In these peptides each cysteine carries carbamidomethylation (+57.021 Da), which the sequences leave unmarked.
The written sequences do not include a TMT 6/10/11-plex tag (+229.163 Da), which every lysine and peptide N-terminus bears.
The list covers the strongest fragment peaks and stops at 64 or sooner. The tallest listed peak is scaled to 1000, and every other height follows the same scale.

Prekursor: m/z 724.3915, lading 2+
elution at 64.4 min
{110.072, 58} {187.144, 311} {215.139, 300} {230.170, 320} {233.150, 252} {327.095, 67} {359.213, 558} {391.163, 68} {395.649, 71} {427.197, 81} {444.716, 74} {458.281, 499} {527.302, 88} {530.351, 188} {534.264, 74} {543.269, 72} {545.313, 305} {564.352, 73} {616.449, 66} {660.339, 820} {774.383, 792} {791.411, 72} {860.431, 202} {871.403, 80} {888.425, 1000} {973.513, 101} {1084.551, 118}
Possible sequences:
#1 EVSDNNLTLTL, near certain, 99%
Mods: only the fixed ones; Chemical formula: C59[13C]4H107N14[15N]O23; Monoisotopic mass: 1446.7769 Da; Bond coverage: 7 of 10; Protein: Fatty acid-binding protein 3, muscle and heart (fabp3, Q8UVG7); Protein positions: 108-118; Organism: Danio rerio; Residues the ladder does not order: L7-L9, T10-L11
Annotation:
888.425  b6
660.339  b4
774.383  b5
359.213  b1
458.281  b2
230.170  cleaved tag
545.313  b3
215.139  y2-H2O
233.150  y2
860.431  a6
1084.551  b8-H2O
527.302  b3-H2O
871.403  b6-NH3

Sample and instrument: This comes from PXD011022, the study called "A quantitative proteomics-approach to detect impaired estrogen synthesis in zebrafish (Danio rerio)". Sample origin: Danio rerio. The sample: material: liver; time: 21 days exposure. Digestion: trypsin. Tandem mass spectra were obtained on Q Exactive.